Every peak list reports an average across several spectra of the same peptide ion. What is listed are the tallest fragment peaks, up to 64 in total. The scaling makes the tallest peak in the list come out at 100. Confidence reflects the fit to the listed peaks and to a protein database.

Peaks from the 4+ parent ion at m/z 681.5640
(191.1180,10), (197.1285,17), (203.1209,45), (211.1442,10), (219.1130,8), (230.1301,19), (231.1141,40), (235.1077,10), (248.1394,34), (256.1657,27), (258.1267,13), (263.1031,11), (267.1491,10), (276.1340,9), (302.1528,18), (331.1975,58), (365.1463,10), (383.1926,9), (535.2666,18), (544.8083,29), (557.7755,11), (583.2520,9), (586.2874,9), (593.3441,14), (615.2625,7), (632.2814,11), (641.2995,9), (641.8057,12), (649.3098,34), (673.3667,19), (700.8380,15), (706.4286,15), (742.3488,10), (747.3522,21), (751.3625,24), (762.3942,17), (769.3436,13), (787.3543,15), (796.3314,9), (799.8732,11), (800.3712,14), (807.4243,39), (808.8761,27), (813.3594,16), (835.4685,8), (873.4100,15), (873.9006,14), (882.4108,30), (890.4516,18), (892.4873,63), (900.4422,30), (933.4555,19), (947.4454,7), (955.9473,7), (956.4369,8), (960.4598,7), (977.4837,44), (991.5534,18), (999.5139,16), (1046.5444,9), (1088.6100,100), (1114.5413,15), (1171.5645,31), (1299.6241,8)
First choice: MVAFSNYFFDTTQGHSQINGCTVR
Est. probability: 0.99
Also possible: none
Chemical formula: C119H175N33O37S2
Calculated monoisotopic mass: 2722.2268 Da
Intensity explained: 43%
Backbone bonds with an ion: 15 of 23
Protein match: Tryptophanase (tnaA, P0A853)
Residues: 128-151
Stretches of unproven order: M1-V2, F4-Y7, G20-R24
What each peak is: 191.1180 = internal AF-CO; 203.1209 = a(2)+; 219.1130 = internal AF; 231.1141 = b(2)+; 235.1077 = internal FS; 263.1031 = internal FD; 302.1528 = b(3)+; 365.1463 = internal SNY; 535.2666 = y(5)+; 557.7755 = y(10)++; 586.2874 = y(11)++; 632.2814 = b(6)-H2O+; 641.8057 = y(12)-NH3++; 649.3098 = y(6)+; 700.8380 = y(13)++; 751.3625 = y(14)++; 762.3942 = y(7)+; 796.3314 = b(7)-NH3+; 799.8732 = y(15)-H2O++; 800.3712 = y(15)-H2O++ iso1; 808.8761 = y(15)++; 813.3594 = b(7)+; 882.4108 = y(16)++; 890.4516 = y(8)+; 955.9473 = y(17)++; 956.4369 = y(17)++ iso1; 977.4837 = y(9)+; 1114.5413 = y(10)+; 1171.5645 = y(11)+; 1299.6241 = y(12)+

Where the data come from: Species sampled: Escherichia coli. Fragmentation was done with HCD.